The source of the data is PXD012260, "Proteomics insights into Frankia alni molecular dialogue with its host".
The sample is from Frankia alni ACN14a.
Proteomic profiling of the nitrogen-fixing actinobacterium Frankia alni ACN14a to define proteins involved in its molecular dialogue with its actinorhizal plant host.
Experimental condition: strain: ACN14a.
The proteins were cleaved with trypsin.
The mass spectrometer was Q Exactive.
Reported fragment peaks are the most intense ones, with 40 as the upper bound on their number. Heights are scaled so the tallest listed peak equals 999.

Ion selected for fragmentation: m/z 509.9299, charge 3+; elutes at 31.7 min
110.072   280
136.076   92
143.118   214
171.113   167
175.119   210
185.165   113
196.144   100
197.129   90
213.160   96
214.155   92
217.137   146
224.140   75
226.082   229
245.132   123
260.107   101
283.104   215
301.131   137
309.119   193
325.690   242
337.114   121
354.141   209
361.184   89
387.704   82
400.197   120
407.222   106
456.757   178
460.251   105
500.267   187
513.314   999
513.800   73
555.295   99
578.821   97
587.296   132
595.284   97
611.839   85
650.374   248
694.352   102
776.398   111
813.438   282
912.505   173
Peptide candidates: {"ENGAMIVYHPVAAR": "highly likely, 90%"}
Chemical formula: C67H106N20O19S | Calculated monoisotopic mass: 1526.7664 Da | Bonds covered: 6 of 13 | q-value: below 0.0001 | Protein match: LarA-like N-terminal domain-containing protein (FRAAL3757, Q0RJB2) | Order not shown by the fragments: E1-A4, M5-I6, P10-A13
Fragment assignments: {"imm(H)": 110.072, "imm(Y)": 136.076, "internal VA-CO": 143.118, "internal VA": 171.113, "y1": 175.119, "internal IV-CO": 185.165, "internal PV": 197.129, "internal IV": 213.160, "internal MI-CO": 217.137, "b2-H2O": 226.082, "internal MI": 245.132, "internal GAM": 260.107, "b3-H2O": 283.104, "internal YH": 301.131, "y6++": 325.690, "b4-H2O": 354.141, "internal VYH": 400.197, "y7++": 407.222, "y8++": 456.757, "y5": 513.314, "y10++": 578.821, "y6": 650.374, "y7": 813.438, "y8": 912.505}